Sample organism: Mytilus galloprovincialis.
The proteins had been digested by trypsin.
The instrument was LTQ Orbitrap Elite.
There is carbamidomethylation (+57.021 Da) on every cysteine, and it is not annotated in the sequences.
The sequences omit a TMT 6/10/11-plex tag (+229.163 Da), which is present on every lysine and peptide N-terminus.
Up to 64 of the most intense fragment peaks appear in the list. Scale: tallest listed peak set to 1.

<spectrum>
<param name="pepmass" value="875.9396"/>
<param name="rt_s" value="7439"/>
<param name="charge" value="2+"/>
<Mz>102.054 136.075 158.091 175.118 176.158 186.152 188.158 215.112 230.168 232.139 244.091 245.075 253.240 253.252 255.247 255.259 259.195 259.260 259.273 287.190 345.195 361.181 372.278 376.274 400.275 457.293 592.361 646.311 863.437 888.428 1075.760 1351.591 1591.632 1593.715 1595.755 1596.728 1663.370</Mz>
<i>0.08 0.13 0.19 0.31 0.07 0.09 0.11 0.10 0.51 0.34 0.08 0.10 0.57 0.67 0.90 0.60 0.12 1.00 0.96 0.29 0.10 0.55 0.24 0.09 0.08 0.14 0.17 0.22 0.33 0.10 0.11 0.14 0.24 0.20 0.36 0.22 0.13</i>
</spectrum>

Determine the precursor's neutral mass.
A neutral mass of 1749.865 Da follows from (m/z − 1.00728) × 2.

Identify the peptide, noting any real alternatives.
GIGYNELEGLDEGR
Confidence in the match: very strong

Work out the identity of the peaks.
102.054 (imm(E)), 136.075 (imm(Y)), 158.091 (y1-NH3), 175.118 (y1), 215.112 (y2-NH3), 230.168 (intact tag), 232.139 (y2), 259.195 (a1), 287.190 (b1), 361.181 (y3), 372.278 (a2), 400.275 (b2), 457.293 (b3), 646.311 (y6), 863.437 (b6), 888.428 (y8), 1351.591 (y12)

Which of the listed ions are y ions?
y1, y2, y3, y6, y8 and y12.